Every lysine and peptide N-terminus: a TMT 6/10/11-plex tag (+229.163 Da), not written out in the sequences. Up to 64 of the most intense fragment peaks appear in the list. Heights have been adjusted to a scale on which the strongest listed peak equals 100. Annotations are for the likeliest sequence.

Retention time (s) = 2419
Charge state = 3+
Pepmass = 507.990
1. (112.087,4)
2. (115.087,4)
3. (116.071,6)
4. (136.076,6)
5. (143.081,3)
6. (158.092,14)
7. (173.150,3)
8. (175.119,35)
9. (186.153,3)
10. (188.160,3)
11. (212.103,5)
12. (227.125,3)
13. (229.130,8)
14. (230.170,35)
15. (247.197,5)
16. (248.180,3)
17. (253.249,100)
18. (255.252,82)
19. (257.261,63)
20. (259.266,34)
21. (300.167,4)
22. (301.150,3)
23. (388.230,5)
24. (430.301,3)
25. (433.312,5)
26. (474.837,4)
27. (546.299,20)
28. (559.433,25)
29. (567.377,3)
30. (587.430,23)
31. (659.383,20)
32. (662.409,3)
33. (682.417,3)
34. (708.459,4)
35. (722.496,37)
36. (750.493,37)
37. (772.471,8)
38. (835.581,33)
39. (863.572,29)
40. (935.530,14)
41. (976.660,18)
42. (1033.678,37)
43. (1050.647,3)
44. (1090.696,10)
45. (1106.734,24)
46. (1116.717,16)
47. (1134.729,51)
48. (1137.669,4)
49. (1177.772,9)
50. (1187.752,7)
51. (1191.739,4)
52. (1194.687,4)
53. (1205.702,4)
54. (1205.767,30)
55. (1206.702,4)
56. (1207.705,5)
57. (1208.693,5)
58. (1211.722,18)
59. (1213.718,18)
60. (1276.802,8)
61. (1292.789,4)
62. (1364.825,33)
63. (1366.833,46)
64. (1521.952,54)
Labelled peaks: 175.119 = y1; 388.230 = y4; 546.299 = y6; 659.383 = y7; 772.471 = y8; 935.530 = y9; 587.430 = b1; 750.493 = b2; 863.572 = b3; 976.660 = b4; 1033.678 = b5; 1134.729 = b6; 1205.767 = b7; 1276.802 = b8; 158.092 = y1-NH3; 229.130 = y2-NH3; 300.167 = y3-NH3; 1116.717 = b6-H2O; 1187.752 = b7-H2O; 559.433 = a1; 722.496 = a2; 835.581 = a3; 1106.734 = a6; 1177.772 = a7; 1521.952 = prec; 115.087 = internal-AA-CO; 143.081 = internal-AA; 301.150 = internal-GTAA; 112.087 = imm. R-NH3; 136.076 = imm. Y; 230.170 = cleaved tag
Candidates:
1. KYLLGTAAAR (prob. 99%)
Formula: C64[13C]8H122N16[15N]2O17 | Matched intensity: 56% | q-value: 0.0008 | Protein match: argininosuccinate synthase (KIW84_054050, A0A9D4WWL8) | Location: 166-175 | Measured neutral mass: 1520.948 Da | Order not fixed by the main ion series: none

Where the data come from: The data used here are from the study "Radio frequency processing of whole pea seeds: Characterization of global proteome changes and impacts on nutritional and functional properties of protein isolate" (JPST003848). Source species: Lathyrus oleraceus subsp. oleraceus. The sample: material: seed protein isolate. The protein sample was treated with trypsin for digestion. Instrument of acquisition: Q Exactive.